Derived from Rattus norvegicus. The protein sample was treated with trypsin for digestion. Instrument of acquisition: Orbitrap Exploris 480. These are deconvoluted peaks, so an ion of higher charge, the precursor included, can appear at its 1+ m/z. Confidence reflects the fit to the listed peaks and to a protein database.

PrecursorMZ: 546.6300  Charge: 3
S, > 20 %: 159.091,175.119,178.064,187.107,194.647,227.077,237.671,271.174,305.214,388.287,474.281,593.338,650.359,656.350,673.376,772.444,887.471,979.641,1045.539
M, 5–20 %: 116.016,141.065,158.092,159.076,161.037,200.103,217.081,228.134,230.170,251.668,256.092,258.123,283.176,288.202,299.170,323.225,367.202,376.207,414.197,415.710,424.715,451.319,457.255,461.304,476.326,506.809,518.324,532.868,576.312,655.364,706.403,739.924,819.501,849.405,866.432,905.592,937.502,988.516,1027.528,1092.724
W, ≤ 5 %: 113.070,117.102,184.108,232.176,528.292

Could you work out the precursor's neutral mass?
1636.868 Da, from (m/z − 1.00728) × 3.

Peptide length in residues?
11 residues long.

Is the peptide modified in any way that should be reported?
Yes - carbamidomethylation on C1 and a TMTpro tag on K2.

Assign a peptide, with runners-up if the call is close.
{"C(+57.02)K(+304.21)GTDVQAWIR": 0.99}

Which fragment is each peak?
175.119 y1
288.202 y2
474.281 y3
673.376 y5
772.444 y6
887.471 y7
988.516 y8
1045.539 y9
593.338 b2
650.359 b3
376.207 b4^2
866.432 b5
158.092 y1-17
271.174 y2-17
457.255 y3-17
528.292 y4-17
656.350 y5-17
1027.528 y9-18
576.312 b2-17
367.202 b4-18^2
849.405 b5-17
424.715 b5-18^2
141.065 GT-18 internal
159.076 GT internal
200.103 QA internal
217.081 TD internal
228.134 VQ internal
258.123 AW internal
299.170 VQA internal
414.197 DVQA internal
706.403 K(+304.21)GTD internal
159.091 Imm-W
305.214 whole tag

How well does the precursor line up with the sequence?
The m/z calculates to 546.6299, so the error is +0.1 ppm.